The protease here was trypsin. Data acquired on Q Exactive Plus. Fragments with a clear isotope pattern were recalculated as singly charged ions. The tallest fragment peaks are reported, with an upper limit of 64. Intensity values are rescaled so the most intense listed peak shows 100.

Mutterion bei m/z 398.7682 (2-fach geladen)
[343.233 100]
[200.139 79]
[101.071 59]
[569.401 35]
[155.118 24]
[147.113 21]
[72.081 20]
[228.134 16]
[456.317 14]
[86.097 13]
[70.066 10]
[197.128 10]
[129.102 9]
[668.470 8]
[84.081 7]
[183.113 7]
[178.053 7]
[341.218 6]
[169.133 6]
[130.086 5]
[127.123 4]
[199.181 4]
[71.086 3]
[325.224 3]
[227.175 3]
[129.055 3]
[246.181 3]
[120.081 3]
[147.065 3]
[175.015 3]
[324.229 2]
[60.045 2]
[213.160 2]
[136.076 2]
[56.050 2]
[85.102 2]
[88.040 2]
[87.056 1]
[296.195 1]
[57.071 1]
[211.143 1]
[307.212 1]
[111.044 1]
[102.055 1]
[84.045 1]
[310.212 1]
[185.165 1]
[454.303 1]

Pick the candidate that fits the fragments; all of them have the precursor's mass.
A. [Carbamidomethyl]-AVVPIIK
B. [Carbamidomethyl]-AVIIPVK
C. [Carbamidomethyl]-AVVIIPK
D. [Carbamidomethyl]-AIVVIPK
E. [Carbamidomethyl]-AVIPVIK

It is B, [Carbamidomethyl]-AVIIPVK.

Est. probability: 85%
Identified fragments: 70.07 (imm(P)), 72.08 (imm(V)), 84.08 (imm(K-NH3)), 86.10 (imm(L/I)), 101.07 (a1), 129.10 (y1-H2O), 130.09 (y1-NH3), 147.11 (y1), 169.13 (PV-CO internal), 185.17 (VI-CO internal), 197.13 (PV internal), 199.18 (II-CO internal), 200.14 (a2), 211.14 (IP internal), 213.16 (VI internal), 227.18 (II internal), 228.13 (b2), 246.18 (y2), 310.21 (IPV internal), 324.23 (IIP internal), 325.22 (y3-H2O), 341.22 (b3), 343.23 (y3), 454.30 (b4), 456.32 (y4), 569.40 (y5), 668.47 (y6)